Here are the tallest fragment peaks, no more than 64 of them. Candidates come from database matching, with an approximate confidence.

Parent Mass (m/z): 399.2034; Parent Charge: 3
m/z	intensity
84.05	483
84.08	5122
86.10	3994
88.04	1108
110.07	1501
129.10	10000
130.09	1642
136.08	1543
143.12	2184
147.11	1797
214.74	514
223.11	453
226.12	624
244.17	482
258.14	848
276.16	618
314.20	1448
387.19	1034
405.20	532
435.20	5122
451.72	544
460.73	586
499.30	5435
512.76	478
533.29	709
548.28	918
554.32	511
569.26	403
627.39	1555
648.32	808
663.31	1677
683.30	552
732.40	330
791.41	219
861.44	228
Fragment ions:
129.10 y1-H2O
84.08 imm. K-NH3
435.20 b3
86.10 imm. L/I
147.11 y1
663.31 b5
130.09 y1-NH3
136.08 imm. Y
88.04 imm. D
387.19 y3-H2O
548.28 b4
258.14 y2-H2O
648.32 y5
533.29 y4
276.16 y2
460.73 b7++
451.72 b7-H2O++
405.20 y3
84.05 imm. E-H2O
791.41 b6
Interpretation: RYDLDKEEK [0.99]
Modified residues: none
Elemental formula: C51H82N14O19
Cleavages seen: 6 of 8
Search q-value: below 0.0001
Protein match: M-phase phosphoprotein 8 (Mphosph8, Q3TYA6)
Order not fixed by the main ion series: R1-D3

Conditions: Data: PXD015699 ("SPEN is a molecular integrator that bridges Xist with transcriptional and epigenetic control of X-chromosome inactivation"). Derived from Mus musculus. Sample details: material: nuclear extract; extract: GFP-trap immunoprecipitate. Enzymatic digestion was performed using trypsin. Note that the data were acquired on Q Exactive HF-X with HCD fragmentation.